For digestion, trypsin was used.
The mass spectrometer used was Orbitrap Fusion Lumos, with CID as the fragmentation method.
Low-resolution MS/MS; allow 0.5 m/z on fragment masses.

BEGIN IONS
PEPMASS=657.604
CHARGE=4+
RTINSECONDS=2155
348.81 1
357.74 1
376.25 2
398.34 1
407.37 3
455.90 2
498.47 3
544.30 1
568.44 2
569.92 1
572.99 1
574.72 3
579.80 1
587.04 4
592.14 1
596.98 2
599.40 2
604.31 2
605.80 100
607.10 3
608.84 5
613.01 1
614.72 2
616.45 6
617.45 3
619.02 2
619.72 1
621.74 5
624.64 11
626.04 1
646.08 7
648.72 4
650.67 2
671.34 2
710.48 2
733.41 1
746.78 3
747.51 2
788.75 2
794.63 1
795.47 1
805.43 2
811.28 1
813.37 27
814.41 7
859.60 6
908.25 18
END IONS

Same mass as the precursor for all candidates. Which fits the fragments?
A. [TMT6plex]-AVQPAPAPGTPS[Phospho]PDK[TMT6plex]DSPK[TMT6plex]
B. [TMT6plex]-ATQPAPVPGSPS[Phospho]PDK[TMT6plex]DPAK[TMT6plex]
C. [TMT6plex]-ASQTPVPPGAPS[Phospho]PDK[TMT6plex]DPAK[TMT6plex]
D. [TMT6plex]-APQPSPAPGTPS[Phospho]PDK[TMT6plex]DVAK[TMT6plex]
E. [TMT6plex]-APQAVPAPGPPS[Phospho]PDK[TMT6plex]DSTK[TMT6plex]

Option C. Matched b and y ions by option: 3 for A, 6 for B, 14 for C, 5 for D and 5 for E.

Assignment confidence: 0.99
Marked peaks:
- 599.40: b4-H2O
- 605.80: y13 3+
- 624.64: b15-H3PO4 3+
- 813.37: b6
- 814.41: b6 iso1
- 908.25: y13 2+